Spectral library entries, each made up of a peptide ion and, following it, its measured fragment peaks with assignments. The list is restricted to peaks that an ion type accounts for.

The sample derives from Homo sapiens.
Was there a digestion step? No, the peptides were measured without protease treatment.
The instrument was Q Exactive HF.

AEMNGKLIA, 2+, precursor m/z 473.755
pico 84.045 intens. 2 immonium E-H2O
pico 84.081 intens. 10 immonium K-NH3
pico 86.097 intens. 100 immonium L/I
pico 90.056 intens. 19 y1
pico 102.055 intens. 21 immonium E
pico 104.053 intens. 30 immonium M
pico 173.092 intens. 83 a2
pico 186.124 intens. 7 internal GK
pico 199.181 intens. 3 internal LI-CO
pico 201.087 intens. 68 b2
pico 203.139 intens. 8 y2
pico 227.175 intens. 2 internal LI
pico 246.091 intens. 3 internal MN
pico 299.209 intens. 3 internal GKL
pico 300.167 intens. 7 internal NGK
pico 412.292 intens. 3 internal GKLI
pico 413.251 intens. 16 internal NGKL
pico 431.208 intens. 7 internal MNGK
pico 501.340 intens. 14 y5
pico 614.263 intens. 3 b6-NH3
pico 615.383 intens. 18 y6
pico 631.289 intens. 4 b6
pico 726.356 intens. 3 b7-H2O
pico 744.371 intens. 41 b7
pico 746.423 intens. 15 y7
Confidence: 0.99

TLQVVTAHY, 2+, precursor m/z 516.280
pico 72.082 intens. 16 immonium V
pico 74.061 intens. 4 a1
pico 84.045 intens. 13 immonium Q-NH3
pico 86.097 intens. 27 immonium L/I
pico 101.072 intens. 35 immonium Q
pico 110.072 intens. 29 immonium H
pico 187.145 intens. 100 a2
pico 215.139 intens. 20 b2
pico 228.135 intens. 6 internal QV
pico 242.150 intens. 6 internal LQ
pico 301.129 intens. 4 y2-H2O
pico 319.140 intens. 43 y2
pico 343.198 intens. 5 b3
pico 390.176 intens. 6 y3
pico 409.218 intens. 5 y7++
pico 491.226 intens. 20 y4
pico 590.295 intens. 21 y5
pico 689.362 intens. 30 y6
pico 799.411 intens. 29 y7-H2O
pico 800.395 intens. 21 y7-NH3
pico 817.422 intens. 6 y7
Confidence: 0.99

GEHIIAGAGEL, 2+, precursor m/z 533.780
pico 84.045 intens. 11 immonium E-H2O
pico 86.097 intens. 100 immonium L/I
pico 102.055 intens. 55 immonium E
pico 110.072 intens. 6 immonium H
pico 132.102 intens. 97 y1
pico 159.076 intens. 14 a2
pico 187.072 intens. 55 b2
pico 243.134 intens. 34 y2-H2O
pico 258.110 intens. 9 internal AGE
pico 324.130 intens. 54 b3
pico 409.219 intens. 11 a4
pico 437.214 intens. 88 b4
pico 550.298 intens. 17 b5
pico 621.335 intens. 20 b6
pico 806.411 intens. 12 b9
pico 935.461 intens. 13 b10
Confidence: 0.99

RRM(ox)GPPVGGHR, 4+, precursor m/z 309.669
pico 110.072 intens. 8 immonium H
pico 112.087 intens. 3 immonium R-NH3
pico 154.086 intens. 2 b3+++
pico 156.593 intens. 2 y2++
pico 158.092 intens. 2 y1-NH3
pico 167.118 intens. 2 internal PP-CO
pico 173.092 intens. 2 b4+++
pico 175.119 intens. 16 y1
pico 185.104 intens. 2 y3++
pico 195.113 intens. 15 internal PP
pico 213.614 intens. 3 y4++
pico 252.109 intens. 3 internal GGH
pico 295.151 intens. 2 y2-NH3
pico 312.178 intens. 3 y2
pico 369.198 intens. 3 y3
pico 409.192 intens. 3 y4-NH3
pico 426.221 intens. 45 y4
pico 453.268 intens. 19 b4-CH4SO
pico 489.270 intens. 8 a4
pico 517.266 intens. 100 b4
pico 525.289 intens. 3 y5
pico 550.320 intens. 61 b5-CH4SO
pico 586.324 intens. 38 a5
pico 614.318 intens. 65 b5
Confidence: 0.99